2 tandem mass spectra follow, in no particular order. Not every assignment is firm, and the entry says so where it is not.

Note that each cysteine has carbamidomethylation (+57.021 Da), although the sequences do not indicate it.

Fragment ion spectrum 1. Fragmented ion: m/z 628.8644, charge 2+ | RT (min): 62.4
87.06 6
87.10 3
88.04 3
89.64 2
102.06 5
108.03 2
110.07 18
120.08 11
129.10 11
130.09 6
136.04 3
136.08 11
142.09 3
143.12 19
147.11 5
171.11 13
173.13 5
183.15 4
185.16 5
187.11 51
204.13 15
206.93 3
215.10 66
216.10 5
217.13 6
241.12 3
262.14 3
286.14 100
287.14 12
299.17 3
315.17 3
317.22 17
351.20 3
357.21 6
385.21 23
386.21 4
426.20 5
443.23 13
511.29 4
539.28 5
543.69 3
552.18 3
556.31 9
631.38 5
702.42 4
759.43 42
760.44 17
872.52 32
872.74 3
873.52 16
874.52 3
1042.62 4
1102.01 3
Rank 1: DVAVIGASNIIGK
Conf.: 90%
Measured neutral mass: 1255.714 Da
Peaks accounted for:
y(1)	147.11
y(2)	204.13
y(3)	317.22
y(6)	631.38
y(7)	702.42
y(8)	759.43
y(9)	872.52
y(11)	1042.62
b(2)	215.10
b(3)	286.14
b(4)	385.21
y(1)-H2O	129.10
y(3)-H2O	299.17
a(2)	187.11
a(4)	357.21
b(4) M+1	386.21
y(8) M+1	760.44

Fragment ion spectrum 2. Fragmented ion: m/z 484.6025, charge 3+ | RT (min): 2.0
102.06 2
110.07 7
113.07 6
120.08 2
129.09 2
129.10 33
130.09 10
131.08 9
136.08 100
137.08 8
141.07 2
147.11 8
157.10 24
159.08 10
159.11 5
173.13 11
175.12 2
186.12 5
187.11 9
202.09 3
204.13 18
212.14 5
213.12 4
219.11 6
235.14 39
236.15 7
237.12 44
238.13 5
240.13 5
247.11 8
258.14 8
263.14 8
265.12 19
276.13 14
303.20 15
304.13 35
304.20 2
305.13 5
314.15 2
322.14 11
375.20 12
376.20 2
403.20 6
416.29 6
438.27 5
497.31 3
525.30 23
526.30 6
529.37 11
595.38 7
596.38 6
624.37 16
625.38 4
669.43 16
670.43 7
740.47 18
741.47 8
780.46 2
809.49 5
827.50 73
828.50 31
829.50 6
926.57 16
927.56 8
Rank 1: KESGLMGLQTFLK
Conf.: 20%
Alternative assignments: GAFFTPRIWVEK via the M+1 peak (15%)
More than one peptide fits the precursor and some of the fragments.
Measured neutral mass: 1450.786 Da
Peaks accounted for (best match):
y(1)	147.11
y(3)++	204.13
y(6)++	375.20
b(2)	258.14
b(3)++	173.13
y(1)-H2O	129.10
b(2)-H2O	240.13
b(5)-H2O	497.31
b(9)-H2O	926.57
immonium F	120.08
b(9)-H2O M+1	927.56

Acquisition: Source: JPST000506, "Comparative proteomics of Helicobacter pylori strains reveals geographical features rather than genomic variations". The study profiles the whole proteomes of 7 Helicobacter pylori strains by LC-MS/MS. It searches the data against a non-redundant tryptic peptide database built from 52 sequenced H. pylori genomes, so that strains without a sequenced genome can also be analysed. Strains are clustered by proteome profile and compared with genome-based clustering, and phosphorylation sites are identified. Experimental condition: organism: Helicobacter pylori. Protease: trypsin. Fragment masses are of low resolution, good to about 0.5 m/z.